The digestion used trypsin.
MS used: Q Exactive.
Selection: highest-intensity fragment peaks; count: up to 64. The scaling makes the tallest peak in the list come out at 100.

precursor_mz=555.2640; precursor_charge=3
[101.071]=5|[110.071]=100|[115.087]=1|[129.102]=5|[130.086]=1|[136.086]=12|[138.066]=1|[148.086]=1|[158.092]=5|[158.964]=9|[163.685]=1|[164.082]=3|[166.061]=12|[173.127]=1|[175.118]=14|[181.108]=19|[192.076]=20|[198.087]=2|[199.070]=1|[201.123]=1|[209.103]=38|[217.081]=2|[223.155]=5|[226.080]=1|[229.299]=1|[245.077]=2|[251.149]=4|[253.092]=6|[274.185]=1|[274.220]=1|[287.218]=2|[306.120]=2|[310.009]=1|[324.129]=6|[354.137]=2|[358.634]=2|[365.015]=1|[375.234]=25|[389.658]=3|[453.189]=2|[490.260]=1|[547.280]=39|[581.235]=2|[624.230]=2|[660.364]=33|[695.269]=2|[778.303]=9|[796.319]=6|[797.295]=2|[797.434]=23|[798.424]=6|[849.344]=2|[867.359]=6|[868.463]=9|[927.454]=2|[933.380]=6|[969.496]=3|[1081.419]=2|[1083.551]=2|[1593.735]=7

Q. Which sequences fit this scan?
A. AHDEQNTAHIGDTVR (prob. 99%)

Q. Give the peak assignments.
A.
m/z 101.071: immonium Q
m/z 110.071: immonium H
m/z 158.092: y1-NH3
m/z 173.127: TV-CO internal
m/z 175.118: y1
m/z 181.108: a2
m/z 199.070: DT-H2O internal
m/z 201.123: TV internal
m/z 209.103: b2
m/z 217.081: DT internal
m/z 223.155: HI-CO internal
m/z 245.077: DE internal
m/z 251.149: HI internal
m/z 253.092: HD internal
m/z 274.185: y2
m/z 306.120: b3-H2O
m/z 324.129: b3
m/z 375.234: y3
m/z 389.658: b7-H2O(2+)
m/z 490.260: y4
m/z 547.280: y5
m/z 581.235: b5
m/z 660.364: y6
m/z 695.269: b6
m/z 778.303: b7-H2O
m/z 796.319: b7
m/z 797.434: y7
m/z 849.344: b8-H2O
m/z 867.359: b8
m/z 868.463: y8
m/z 969.496: y9
m/z 1083.551: y10

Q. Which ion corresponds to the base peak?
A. The signal at m/z 110.071 is annotated immonium H: the immonium ion of histidine.

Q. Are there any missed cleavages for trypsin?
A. The peptide contains none.

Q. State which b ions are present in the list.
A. b2, b3, b5, b6, b7 and b8.

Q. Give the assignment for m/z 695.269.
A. Ion b6 is the peak at m/z 695.269: the first 6 residues (AHDEQN), charge 1+.